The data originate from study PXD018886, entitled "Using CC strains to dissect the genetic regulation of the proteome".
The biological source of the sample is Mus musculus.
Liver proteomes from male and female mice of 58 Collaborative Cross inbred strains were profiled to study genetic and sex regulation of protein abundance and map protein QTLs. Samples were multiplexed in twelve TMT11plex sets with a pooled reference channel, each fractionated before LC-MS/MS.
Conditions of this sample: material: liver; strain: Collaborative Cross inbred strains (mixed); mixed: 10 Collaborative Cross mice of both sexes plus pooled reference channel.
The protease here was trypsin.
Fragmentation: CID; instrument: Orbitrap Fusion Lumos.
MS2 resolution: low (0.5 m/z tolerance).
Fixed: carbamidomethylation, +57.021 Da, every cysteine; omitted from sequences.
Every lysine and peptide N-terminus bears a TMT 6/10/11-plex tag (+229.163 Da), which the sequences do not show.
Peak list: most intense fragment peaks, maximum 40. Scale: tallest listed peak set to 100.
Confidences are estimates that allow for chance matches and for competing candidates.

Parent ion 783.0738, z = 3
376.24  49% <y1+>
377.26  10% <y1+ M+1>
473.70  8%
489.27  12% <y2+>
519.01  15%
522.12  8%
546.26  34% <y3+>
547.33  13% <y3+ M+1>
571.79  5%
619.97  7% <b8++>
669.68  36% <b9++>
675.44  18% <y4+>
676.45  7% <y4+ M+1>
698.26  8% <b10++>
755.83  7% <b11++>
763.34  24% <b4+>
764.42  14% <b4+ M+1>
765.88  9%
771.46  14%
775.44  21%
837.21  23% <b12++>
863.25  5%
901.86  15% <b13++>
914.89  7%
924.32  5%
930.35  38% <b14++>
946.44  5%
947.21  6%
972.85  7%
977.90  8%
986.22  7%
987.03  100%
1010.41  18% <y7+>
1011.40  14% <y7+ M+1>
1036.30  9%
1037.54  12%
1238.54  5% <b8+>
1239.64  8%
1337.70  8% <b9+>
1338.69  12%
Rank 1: WYAICISDVGDYEGIK
Reliability: very strong
Other possibilities: none found
Molecular formula: C102[13C]8H165N21[15N]2O31S
Monoisotopic mass: 2346.1972 Da
Precursor error: +1.0 ppm
Explained intensity: 57%
Backbone bonds with an ion: 9 of 15
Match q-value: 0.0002
Protein: Regulator of microtubule dynamics protein 1 (Rmdn1, Q9DCV4)
Neutral mass: 2346.200 Da